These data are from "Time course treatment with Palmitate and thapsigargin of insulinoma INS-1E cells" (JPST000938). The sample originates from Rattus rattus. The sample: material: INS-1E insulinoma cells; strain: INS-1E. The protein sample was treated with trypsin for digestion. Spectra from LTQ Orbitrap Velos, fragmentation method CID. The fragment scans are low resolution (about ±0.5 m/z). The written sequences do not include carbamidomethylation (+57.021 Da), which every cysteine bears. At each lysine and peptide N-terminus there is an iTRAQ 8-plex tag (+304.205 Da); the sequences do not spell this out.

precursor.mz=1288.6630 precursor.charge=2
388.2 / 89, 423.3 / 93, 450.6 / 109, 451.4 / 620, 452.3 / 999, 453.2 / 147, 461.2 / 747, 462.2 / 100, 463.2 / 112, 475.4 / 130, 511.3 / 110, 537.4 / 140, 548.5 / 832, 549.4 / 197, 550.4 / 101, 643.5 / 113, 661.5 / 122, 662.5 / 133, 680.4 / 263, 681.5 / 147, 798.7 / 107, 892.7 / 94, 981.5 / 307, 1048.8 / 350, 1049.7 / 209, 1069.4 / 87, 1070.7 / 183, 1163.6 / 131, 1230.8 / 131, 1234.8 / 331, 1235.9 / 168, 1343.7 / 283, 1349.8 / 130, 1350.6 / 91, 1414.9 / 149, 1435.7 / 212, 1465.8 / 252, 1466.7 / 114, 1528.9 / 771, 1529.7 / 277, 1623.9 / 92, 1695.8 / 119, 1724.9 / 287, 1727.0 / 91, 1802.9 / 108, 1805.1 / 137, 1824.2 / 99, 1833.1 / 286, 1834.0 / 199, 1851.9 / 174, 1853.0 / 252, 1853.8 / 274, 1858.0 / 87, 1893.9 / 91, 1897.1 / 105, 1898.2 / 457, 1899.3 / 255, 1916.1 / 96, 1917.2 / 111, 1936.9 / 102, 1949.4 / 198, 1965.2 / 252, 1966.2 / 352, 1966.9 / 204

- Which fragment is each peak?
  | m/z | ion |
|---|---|
| 451.4 | y1 |
| 548.5 | y2 |
| 661.5 | y3 |
| 1048.8 | y6 |
| 1163.6 | y7 |
| 1234.8 | y8 |
| 798.7 | y11++ |
| 1724.9 | y12 |
| 1897.1 | y14 |
| 452.3 | b1 |
| 680.4 | b3 |
| 981.5 | b6 |
| 1528.9 | b11 |
| 1802.9 | b13 |
| 1916.1 | b14 |
| 643.5 | y3-H2O |
| 662.5 | b3-H2O |
| 537.4 | a2 |
| 453.2 | b1 isotope |
| 549.4 | y2 isotope |
| 681.5 | b3 isotope |
| 1049.7 | y6 isotope |
| 1235.9 | y8 isotope |
| 1529.7 | b11 isotope |
| 1917.2 | b14 isotope |

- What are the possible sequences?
  FLDGDEM[Oxidation]TLADCNLLPK (0.99)

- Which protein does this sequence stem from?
  Chloride intracellular channel protein 4 (Clic4, Q9Z0W7, Rattus norvegicus), residues 178 to 194.

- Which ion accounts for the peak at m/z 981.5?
  m/z 981.5 = b6; the first 6 residues (FLDGDE), charge 1+.